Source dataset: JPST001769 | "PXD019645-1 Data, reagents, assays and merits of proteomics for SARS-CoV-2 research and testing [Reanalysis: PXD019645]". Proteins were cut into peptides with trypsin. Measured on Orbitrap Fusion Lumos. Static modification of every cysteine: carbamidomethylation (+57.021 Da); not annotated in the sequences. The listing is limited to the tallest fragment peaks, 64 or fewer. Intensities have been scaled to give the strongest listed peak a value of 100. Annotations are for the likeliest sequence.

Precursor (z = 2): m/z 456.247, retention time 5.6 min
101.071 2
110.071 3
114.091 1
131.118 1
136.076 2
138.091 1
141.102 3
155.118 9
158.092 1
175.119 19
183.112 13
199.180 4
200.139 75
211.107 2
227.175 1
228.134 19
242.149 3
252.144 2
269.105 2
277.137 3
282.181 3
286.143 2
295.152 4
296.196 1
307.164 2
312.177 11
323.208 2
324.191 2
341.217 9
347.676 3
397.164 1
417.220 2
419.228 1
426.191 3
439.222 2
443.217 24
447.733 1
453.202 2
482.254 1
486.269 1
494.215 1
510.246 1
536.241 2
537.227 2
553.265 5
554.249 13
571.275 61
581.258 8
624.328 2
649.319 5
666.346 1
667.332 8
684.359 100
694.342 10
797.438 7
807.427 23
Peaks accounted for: imm(Q) = 101.071, imm(H) = 110.071, y1-NH3 = 158.092, y1 = 175.119, internal LL-CO = 199.180, a2 = 200.139, b2-NH3 = 211.107, internal LL = 227.175, b2 = 228.134, internal LQ = 242.149, internal MH = 269.105, y4^2 = 286.143, y2-NH3 = 295.152, y2 = 312.177, b3-H2O = 323.208, b3-NH3 = 324.191, b3 = 341.217, internal QMH = 397.164, y3-NH3 = 426.191, y3 = 443.217, p-NH3^2 = 447.733, internal LQMH = 510.246, y4-H2O = 553.265, y4-NH3 = 554.249, y4 = 571.275, y5-NH3 = 667.332, y5 = 684.359, y6 = 797.438
Proposed peptide: NLLQMHR (good); or NILQMHR (speculative)
These differ only by I and L, which have the same mass.
Modified residues: none
Chemical formula: C38H66N14O10S
Theoretical neutral mass: 910.4807 Da
Residues the ladder does not order: none